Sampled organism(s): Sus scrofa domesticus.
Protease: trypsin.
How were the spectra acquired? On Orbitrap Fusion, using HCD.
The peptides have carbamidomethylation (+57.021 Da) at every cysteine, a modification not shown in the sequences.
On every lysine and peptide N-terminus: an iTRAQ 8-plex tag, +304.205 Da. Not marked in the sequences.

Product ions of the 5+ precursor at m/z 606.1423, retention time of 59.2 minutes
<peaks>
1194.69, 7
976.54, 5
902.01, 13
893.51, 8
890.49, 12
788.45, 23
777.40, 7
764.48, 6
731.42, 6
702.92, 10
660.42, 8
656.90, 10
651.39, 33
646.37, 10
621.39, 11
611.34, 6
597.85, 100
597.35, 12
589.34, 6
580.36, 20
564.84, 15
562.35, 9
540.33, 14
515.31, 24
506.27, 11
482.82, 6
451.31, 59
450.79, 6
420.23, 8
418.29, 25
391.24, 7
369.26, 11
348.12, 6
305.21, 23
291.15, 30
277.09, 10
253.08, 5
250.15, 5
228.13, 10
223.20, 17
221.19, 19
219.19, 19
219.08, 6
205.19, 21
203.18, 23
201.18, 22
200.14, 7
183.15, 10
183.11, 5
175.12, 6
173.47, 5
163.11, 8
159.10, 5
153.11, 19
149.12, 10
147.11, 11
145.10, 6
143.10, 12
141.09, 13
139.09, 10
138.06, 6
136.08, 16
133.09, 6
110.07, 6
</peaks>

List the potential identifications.
LNKDDPIGNINLAM[+15.9949]EIAEK
Chance of being right: 0.99

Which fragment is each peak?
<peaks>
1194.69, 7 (b5+)
976.54, 5 (unknown)
902.01, 13 (b11++)
893.51, 8 (y5+)
890.49, 12 (unknown)
788.45, 23 (b9++)
777.40, 7 (int NKDD)
764.48, 6 (y4+)
731.42, 6 (b8++)
702.92, 10 (b7++)
660.42, 8 (unknown)
656.90, 10 (unknown)
651.39, 33 (y3+)
646.37, 10 (b6++)
621.39, 11 (unknown)
611.34, 6 (unknown)
597.85, 100 (b5++)
597.35, 12 (unknown)
589.34, 6 (b5-NH3++)
580.36, 20 (y2+)
564.84, 15 (unknown)
562.35, 9 (y2-H2O+)
540.33, 14 (b4++)
515.31, 24 (b2-NH3+)
506.27, 11 (unknown)
482.82, 6 (b3++)
451.31, 59 (y1+)
450.79, 6 (unknown)
420.23, 8 (unknown)
418.29, 25 (b1+)
391.24, 7 (unknown)
369.26, 11 (unknown)
348.12, 6 (int AM[+15.9949]E)
305.21, 23 (unknown)
291.15, 30 (unknown)
277.09, 10 (int M[+15.9949]E)
253.08, 5 (unknown)
250.15, 5 (unknown)
228.13, 10 (int NI)
223.20, 17 (unknown)
221.19, 19 (unknown)
219.19, 19 (unknown)
219.08, 6 (int AM[+15.9949])
205.19, 21 (unknown)
203.18, 23 (unknown)
201.18, 22 (unknown)
200.14, 7 (int NI-CO)
183.15, 10 (unknown)
183.11, 5 (unknown)
175.12, 6 (unknown)
173.47, 5 (unknown)
163.11, 8 (unknown)
159.10, 5 (unknown)
153.11, 19 (unknown)
149.12, 10 (unknown)
147.11, 11 (unknown)
145.10, 6 (unknown)
143.10, 12 (unknown)
141.09, 13 (unknown)
139.09, 10 (unknown)
138.06, 6 (unknown)
136.08, 16 (unknown)
133.09, 6 (unknown)
110.07, 6 (unknown)
</peaks>

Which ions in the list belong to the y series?
y1, y2, y3, y4 and y5.

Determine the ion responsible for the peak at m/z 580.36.
m/z 580.36 is y2+: the last 2 residues (EK), charge 1+.

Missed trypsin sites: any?
After K3; 1 in total.

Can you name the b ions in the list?
b1, b3, b4, b5, b6, b7, b8, b9 and b11.